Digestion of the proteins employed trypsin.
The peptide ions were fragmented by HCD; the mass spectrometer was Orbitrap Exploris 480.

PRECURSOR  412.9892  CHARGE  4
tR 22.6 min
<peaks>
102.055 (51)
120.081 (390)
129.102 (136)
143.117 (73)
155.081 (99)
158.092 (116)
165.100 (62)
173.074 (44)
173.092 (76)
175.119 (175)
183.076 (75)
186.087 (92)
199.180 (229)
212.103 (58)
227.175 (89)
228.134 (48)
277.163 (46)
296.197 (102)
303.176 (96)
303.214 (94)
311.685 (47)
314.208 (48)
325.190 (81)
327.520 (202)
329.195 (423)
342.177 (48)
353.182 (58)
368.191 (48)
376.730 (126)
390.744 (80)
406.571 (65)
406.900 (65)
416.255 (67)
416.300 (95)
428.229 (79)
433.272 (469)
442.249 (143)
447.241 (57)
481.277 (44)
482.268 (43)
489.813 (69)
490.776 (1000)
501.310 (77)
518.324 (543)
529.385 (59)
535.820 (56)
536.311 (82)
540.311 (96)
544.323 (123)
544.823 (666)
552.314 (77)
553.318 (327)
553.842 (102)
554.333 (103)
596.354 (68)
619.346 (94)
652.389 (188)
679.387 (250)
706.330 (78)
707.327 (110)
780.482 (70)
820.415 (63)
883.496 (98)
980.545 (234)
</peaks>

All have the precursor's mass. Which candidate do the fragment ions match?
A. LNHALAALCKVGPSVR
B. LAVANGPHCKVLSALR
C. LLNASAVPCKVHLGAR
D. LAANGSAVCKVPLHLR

C. Tally of matched b and y ions: 2 for A, 1 for B, 16 for C and 1 for D.

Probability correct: 99%
Assignments: 175.119 (y1), 303.176 (y3), 416.255 (y4), 553.318 (y5), 277.163 (y5++), 652.389 (y6), 780.482 (y7), 390.744 (y7++), 883.496 (y8), 442.249 (y8++), 980.545 (y9), 490.776 (y9++), 327.520 (y9+++), 540.311 (y10++), 619.346 (y12++), 227.175 (b2), 158.092 (y1-NH3), 481.277 (b5-H2O), 552.314 (b6-H2O), 199.180 (a2), 428.229 (int(VPCK))